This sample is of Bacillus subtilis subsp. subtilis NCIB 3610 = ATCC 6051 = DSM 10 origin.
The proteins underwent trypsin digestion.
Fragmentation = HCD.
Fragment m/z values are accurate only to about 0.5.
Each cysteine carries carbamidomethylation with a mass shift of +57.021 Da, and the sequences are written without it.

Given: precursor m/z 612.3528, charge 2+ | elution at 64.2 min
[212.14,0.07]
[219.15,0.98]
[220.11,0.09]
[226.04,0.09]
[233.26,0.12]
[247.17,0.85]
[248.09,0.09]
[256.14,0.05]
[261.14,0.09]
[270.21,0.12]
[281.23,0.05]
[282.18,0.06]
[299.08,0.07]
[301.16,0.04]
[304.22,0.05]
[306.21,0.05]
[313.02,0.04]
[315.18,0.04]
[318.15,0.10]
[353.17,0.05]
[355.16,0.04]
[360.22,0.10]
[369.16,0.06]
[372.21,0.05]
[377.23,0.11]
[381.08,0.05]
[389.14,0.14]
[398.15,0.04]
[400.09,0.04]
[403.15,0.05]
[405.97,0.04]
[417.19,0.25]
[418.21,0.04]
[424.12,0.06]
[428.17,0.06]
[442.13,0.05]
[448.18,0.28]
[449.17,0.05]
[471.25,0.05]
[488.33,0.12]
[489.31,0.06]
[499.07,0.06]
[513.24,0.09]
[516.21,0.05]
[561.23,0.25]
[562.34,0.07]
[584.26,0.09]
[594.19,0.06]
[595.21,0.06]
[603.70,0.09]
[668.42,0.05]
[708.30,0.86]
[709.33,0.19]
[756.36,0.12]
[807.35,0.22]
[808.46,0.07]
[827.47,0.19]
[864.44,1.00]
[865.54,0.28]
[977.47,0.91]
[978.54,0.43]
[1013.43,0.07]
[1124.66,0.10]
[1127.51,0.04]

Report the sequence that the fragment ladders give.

Neutral mass 1222.691 Da (precursor m/z 612.3528, 2+).

y ladder (C-terminus first), start = water + proton (19.018):
y2 306.21: +287.19 = a gap that could be M + R, or T + W
y3 377.23: +71.02 = A
y4 448.18: +70.95 = A
y5 561.23: +113.05 = L/I
y6 708.30: +147.07 = F
y7 807.35: +99.05 = V
y8 864.44: +57.09 = G
y9 977.47: +113.03 = L/I
y10 1124.66: +147.19 = F
Delta mass, final y ion to intact peptide (MH+): 99.04 = V

b ions read from the N-terminal end; the starting point is a proton (1.007):
b2 247.17: +246.16 = a gap that could be D + M, or F + V, or M(+15.99) + V
b3 360.22: +113.05 = L/I
b4 417.19: +56.97 = G
b5 516.21: +99.02 = V

What the steps support is VFLGVFLAA<gap 287.19>; they leave the rest open. Each L may be isoleucine.

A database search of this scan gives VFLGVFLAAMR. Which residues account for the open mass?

MR weighs 287.142, for the gap of 287.19.
Peptide mass: 1222.690 Da (calculated).

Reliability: almost certain
Identified fragments:
219.15,a2
247.17,b2
281.23,y5 2+
306.21,y2
360.22,b3
377.23,y3
389.14,a4
417.19,b4
418.21,b4 13C
448.18,y4
449.17,y4 13C
488.33,a5
516.21,b5
561.23,y5
562.34,y5 13C
708.30,y6
709.33,y6 13C
807.35,y7
808.46,y7 13C
864.44,y8
865.54,y8 13C
977.47,y9
978.54,y9 13C
1124.66,y10